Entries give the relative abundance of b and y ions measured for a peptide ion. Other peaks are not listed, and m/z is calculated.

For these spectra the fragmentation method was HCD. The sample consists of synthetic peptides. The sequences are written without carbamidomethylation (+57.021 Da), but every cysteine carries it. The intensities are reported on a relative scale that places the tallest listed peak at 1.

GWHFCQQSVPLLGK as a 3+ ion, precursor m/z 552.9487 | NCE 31
<pre>
147.113=0.030 y1
159.113=0.030 y3++
204.134=0.140 y2
244.108=0.010 b2
264.181=0.210 y5++
317.218=0.230 y3
344.637=0.030 b5++
381.167=0.110 b3
408.666=0.130 b6++
430.302=0.060 y4
472.695=0.030 b7++
516.211=0.050 b8++
527.355=1.000 y5
528.235=0.070 b4
626.424=0.110 y6
688.266=0.090 b5
713.456=0.240 y7
816.325=0.100 b6
841.514=0.030 y8
944.383=0.030 b7
1031.415=0.050 b8
1130.484=0.020 b9
</pre>

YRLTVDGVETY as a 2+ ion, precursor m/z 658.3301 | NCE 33
<pre>
182.081=0.850 y1
283.129=0.740 y2
320.172=0.070 b2
403.214=0.050 b7++
412.171=0.020 y3
433.256=0.020 b3
452.748=0.020 b8++
517.269=0.020 b9++
534.303=0.080 b4
567.793=0.030 b10++
633.372=0.120 b5
748.399=0.610 b6
805.420=0.820 b7
904.489=0.750 b8
1033.531=1.000 b9
1134.579=0.130 b10
</pre>

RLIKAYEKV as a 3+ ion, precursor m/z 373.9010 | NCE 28
<pre>
118.086=0.220 y1
246.181=0.420 y2
256.189=0.020 b4++
269.647=0.060 y4++
270.192=0.470 b2
291.708=0.410 b5++
305.166=0.050 y5++
369.213=0.050 y6++
373.240=0.090 b6++
375.224=0.210 y3
383.277=1.000 b3
437.761=0.100 b7++
482.297=0.010 y8++
501.808=0.380 b8++
511.371=0.440 b4
538.287=0.390 y4
582.409=0.150 b5
609.324=0.390 y5
737.419=0.070 y6
745.472=0.090 b6
874.515=0.300 b7
</pre>

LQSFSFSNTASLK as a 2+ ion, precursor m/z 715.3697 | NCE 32
<pre>
147.113=0.090 y1
242.150=0.960 b2
260.197=0.060 y2
329.182=0.270 b3
347.229=0.200 y3
418.266=0.140 y4
519.314=0.130 y5
563.282=0.010 b5
633.357=0.120 y6
720.389=0.360 y7
867.457=0.270 y8
954.489=0.500 y9
1101.557=0.270 y10
1188.589=1.000 y11
</pre>

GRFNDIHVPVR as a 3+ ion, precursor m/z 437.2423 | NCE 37
<pre>
175.119=0.310 y1
186.124=0.020 y3++
214.130=0.030 b2
274.187=0.020 y2
295.638=0.020 b5++
304.187=0.080 y5++
371.240=0.580 y3
420.709=0.020 b7++
470.309=0.300 y4
475.241=0.050 b4
590.268=1.000 b5
607.367=0.120 y5
703.352=0.290 b6
840.411=0.040 b7
</pre>

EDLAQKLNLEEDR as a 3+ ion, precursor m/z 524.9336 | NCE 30
<pre>
175.119=0.280 y1
245.077=0.420 b2
290.146=0.260 y2
331.161=0.050 y5++
358.161=0.070 b3
419.188=0.510 y3
508.772=0.740 y8++
548.231=0.800 y4
572.801=0.280 y9++
608.320=1.000 y10++
661.315=0.470 y5
664.862=0.460 y11++
722.376=0.150 y12++
775.358=0.580 y6
798.436=0.020 b7
888.442=0.450 y7
1016.537=0.170 y8
1144.596=0.020 y9
</pre>

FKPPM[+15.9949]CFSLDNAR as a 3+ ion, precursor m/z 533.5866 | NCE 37
<pre>
175.119=0.260 y1
246.156=0.080 y2
276.171=0.250 b2
294.659=0.010 y5++
309.159=0.020 b5++
360.199=0.710 y3
373.223=0.020 b3
389.175=0.010 b6++
475.226=0.610 y4
491.724=0.020 y8++
565.242=0.030 y9++
588.310=0.490 y5
613.768=0.210 y10++
617.312=0.030 b5
662.295=0.340 y11++
675.342=1.000 y6
726.342=0.030 y12++
777.342=0.040 b6
822.410=0.310 y7
982.441=0.280 y8
1129.476=0.030 y9
1226.529=0.040 y10
</pre>

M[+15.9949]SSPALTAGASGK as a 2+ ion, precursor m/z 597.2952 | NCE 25
<pre>
204.134=0.030 y2
235.075=0.880 b2
291.166=0.060 y3
322.107=0.280 b3
362.203=0.020 y4
419.225=0.080 y5
436.745=0.170 y10++
480.261=0.130 y11++
490.197=0.040 b5
490.262=0.100 y6
591.310=0.230 y7
603.281=0.040 b6
704.328=0.020 b7
704.394=0.110 y8
775.431=0.050 y9
872.484=1.000 y10
959.516=0.230 y11
1046.548=0.050 y12
</pre>

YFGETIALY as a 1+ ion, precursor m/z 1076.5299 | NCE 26
<pre>
182.081=0.027 y1
295.165=0.108 y2
311.139=0.216 b2
366.202=0.068 y3
368.160=0.122 b3
479.286=0.068 y4
497.203=0.500 b4
580.334=0.081 y5
598.251=0.459 b5
709.377=0.041 y6
711.335=0.608 b6
766.398=0.068 y7
782.372=1.000 b7
895.456=0.527 b8
913.467=0.014 y8
</pre>

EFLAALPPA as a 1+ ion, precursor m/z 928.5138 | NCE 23
<pre>
187.108=0.030 y2
284.160=1.000 y3
390.202=0.030 b3
397.245=0.060 y4
461.239=0.020 b4
532.277=0.200 b5
645.361=0.360 b6
742.413=0.030 b7
</pre>